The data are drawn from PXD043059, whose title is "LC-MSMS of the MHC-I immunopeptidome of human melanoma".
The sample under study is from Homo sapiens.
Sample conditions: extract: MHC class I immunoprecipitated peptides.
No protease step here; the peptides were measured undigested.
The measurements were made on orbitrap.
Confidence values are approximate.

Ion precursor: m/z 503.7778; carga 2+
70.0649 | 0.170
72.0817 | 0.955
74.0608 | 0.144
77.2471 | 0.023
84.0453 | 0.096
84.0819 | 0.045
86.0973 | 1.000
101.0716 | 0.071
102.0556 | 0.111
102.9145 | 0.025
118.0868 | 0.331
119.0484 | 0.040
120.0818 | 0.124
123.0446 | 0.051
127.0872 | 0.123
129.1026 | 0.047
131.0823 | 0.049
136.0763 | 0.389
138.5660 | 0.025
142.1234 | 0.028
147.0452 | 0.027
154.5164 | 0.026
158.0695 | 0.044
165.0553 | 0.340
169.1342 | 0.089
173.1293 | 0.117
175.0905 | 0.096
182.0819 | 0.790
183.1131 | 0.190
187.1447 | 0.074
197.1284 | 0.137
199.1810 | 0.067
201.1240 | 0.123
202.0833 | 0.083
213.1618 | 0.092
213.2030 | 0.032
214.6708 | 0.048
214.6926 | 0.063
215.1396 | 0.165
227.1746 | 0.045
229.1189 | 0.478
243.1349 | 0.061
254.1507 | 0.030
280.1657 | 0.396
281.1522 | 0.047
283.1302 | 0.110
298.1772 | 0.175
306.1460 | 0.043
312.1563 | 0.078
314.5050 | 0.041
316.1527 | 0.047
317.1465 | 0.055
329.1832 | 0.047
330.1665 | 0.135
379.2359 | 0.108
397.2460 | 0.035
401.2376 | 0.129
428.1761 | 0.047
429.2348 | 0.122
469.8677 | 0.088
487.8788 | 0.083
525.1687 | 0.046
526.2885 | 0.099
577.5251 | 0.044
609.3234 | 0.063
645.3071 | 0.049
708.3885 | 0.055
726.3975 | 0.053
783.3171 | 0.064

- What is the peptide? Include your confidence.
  {"ITDVPVTVY": "very strong, 99%"}

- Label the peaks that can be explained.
  - y1, 182.0819
- y2, 281.1522
- b2, 215.1396
- b3, 330.1665
- b4, 429.2348
- b5, 526.2885
- b2-H2O, 197.1284
- b3-H2O, 312.1563
- b7-H2O, 708.3885
- a2, 187.1447
- a4, 401.2376
- int. VT-CO, 173.1293
- int. VT-H2O, 183.1131
- int. VT, 201.1240
- int. PVT-H2O, 280.1657
- int. PVT, 298.1772
- int. TDV, 316.1527
- int. VPVT, 397.2460
- imm(P), 70.0649
- imm(V), 72.0817
- imm(T), 74.0608
- imm(L/I), 86.0973
- imm(Y), 136.0763

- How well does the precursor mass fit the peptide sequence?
  A theoretical m/z of 503.7764 puts the error at +2.8 ppm.

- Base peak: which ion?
  Peak at m/z 86.0973, assigned imm(L/I): the immonium ion of leucine or isoleucine.

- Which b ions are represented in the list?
  b2, b3, b4 and b5.